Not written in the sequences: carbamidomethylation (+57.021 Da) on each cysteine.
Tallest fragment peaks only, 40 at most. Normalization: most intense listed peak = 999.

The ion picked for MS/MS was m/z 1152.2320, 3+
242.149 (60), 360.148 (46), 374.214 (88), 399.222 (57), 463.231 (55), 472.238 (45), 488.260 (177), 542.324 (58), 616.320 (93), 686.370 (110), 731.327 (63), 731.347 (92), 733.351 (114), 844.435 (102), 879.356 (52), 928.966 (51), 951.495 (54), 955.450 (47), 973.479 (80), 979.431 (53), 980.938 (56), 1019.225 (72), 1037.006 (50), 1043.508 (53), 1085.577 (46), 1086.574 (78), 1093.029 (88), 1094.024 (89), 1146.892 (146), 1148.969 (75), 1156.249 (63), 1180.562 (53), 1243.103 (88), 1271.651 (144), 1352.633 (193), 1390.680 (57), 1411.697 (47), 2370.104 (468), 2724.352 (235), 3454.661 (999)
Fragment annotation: y3 +QAR (374.214); y4 +N (488.260); y5 +Q (616.320); y6 +D (731.347); y7 +L (844.435); y9 +IQ (1085.577); y10 +W (1271.651); b5 (472.238); b7 +TI (686.370); b13 (1352.633); b21 (2370.104); b24 +IQL (2724.352); y8-NH3 (955.450); y17-NH3^2 (1043.508); IQ internal (242.149)
Putative peptide: LTGAETITYSNNSPDTLEYLWIQLDQNQAR - 0.90
Modified residues: none
Chemical formula: C151H232N40O53
Calculated mass: 3453.6688 Da
Share of listed intensity explained: 42%
Cleavages seen: 10 of 29
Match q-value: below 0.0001
Source protein: Aminopeptidase N-like protein (Fjoh_1773, A5FJ10)
Location: 78-107
Taxon: Flavobacterium johnsoniae
Neutral mass: 3453.674 Da

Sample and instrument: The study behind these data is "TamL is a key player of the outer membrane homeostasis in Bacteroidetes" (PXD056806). Taxon: Flavobacterium johnsoniae. Experimental condition: medium: CYE medium. Proteins were digested with trypsin. Instrument used: timsTOF Pro.